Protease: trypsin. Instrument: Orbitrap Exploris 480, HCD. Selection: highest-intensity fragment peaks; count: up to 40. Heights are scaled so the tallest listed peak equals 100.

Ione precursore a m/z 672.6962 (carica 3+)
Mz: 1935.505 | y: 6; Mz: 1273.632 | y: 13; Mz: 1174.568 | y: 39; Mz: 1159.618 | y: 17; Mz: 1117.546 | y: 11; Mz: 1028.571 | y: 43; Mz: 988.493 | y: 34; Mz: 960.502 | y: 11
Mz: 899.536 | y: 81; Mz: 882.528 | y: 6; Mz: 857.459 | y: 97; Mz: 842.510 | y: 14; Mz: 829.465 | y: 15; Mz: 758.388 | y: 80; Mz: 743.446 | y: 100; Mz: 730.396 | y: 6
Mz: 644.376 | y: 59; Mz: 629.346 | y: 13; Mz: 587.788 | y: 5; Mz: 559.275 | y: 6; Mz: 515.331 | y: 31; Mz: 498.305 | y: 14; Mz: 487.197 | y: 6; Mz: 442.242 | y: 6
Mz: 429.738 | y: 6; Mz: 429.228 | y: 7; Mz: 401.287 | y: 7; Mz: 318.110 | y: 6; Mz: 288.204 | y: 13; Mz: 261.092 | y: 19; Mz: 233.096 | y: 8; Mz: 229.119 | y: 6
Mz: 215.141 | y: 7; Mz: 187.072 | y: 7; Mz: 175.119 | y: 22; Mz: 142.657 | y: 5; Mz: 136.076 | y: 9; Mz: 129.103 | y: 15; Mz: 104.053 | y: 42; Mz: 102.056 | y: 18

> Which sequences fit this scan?
RLLDMEVMEGVVENLLR
Estimated probability: 99%

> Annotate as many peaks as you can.
102.056 [imm. E], 104.053 [imm. M], 175.119 [y(1)], 187.072 [int. EG], 229.119 [int. LD], 233.096 [int. ME-CO], 261.092 [int. ME], 288.204 [y(2)], 318.110 [int. MEG], 401.287 [y(3)], 429.228 [b(7)²⁺], 498.305 [b(4)], 515.331 [y(4)], 559.275 [b(9)²⁺], 587.788 [b(10)²⁺], 629.346 [b(5)], 644.376 [y(5)], 730.396 [a(6)], 743.446 [y(6)], 758.388 [b(6)], 829.465 [a(7)], 842.510 [y(7)], 857.459 [b(7)], 899.536 [y(8)], 960.502 [a(8)], 988.493 [b(8)], 1028.571 [y(9)], 1117.546 [b(9)], 1159.618 [y(10)], 1174.568 [b(10)], 1273.632 [b(11)]

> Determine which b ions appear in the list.
b4, b5, b6, b7, b8, b9, b10 and b11.